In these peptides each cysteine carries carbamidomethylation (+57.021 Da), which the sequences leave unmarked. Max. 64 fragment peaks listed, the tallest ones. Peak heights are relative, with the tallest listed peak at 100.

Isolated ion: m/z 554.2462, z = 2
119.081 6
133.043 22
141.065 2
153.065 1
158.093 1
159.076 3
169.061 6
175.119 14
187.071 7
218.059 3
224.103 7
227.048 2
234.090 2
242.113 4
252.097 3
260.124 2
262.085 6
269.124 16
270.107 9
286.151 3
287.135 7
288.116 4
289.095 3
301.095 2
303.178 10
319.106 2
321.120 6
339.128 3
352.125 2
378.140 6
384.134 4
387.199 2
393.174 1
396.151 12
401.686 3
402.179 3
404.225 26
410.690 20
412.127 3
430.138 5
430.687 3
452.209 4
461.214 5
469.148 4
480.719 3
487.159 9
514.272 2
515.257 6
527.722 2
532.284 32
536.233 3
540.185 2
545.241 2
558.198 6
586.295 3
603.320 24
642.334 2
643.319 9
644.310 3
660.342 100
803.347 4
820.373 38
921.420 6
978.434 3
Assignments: 133.043 imm C(cam); 158.093 y1-NH3; 159.076 a2; 169.061 b2-H2O; 175.119 y1; 187.071 b2; 218.059 internal CG; 234.090 internal TC-CO; 260.124 a3; 262.085 internal TC; 270.107 b3-H2O; 286.151 y2-NH3; 288.116 b3; 289.095 internal CGA; 301.095 internal GTC-H2O; 303.178 y2; 319.106 internal GTC; 387.199 y3-NH3; 401.686 y7-H2O 2+; 402.179 y7-NH3 2+; 404.225 y3; 410.690 y7 2+; 430.138 b4-H2O; 452.209 y8-H2O 2+; 461.214 y8 2+; 480.719 y9-H2O 2+; 487.159 b5-H2O; 514.272 y4-H2O; 515.257 y4-NH3; 532.284 y4; 545.241 precursor-H2O 2+; 558.198 b6-H2O; 586.295 y5-NH3; 603.320 y5; 642.334 y6-H2O; 643.319 y6-NH3; 660.342 y6; 803.347 y7-NH3; 820.373 y7; 921.420 y8; 978.434 y9
Candidate peptides:
  EGTCGAQTQR, 99%
Elemental formula: C41H70N16O18S
Intensity explained: 80%
Bonds covered: 9 of 9
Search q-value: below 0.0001
Residues the ladder does not order: none

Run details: Species sampled: Homo sapiens. The protease here was trypsin. MS/MS on Q Exactive Plus, fragmentation by HCD.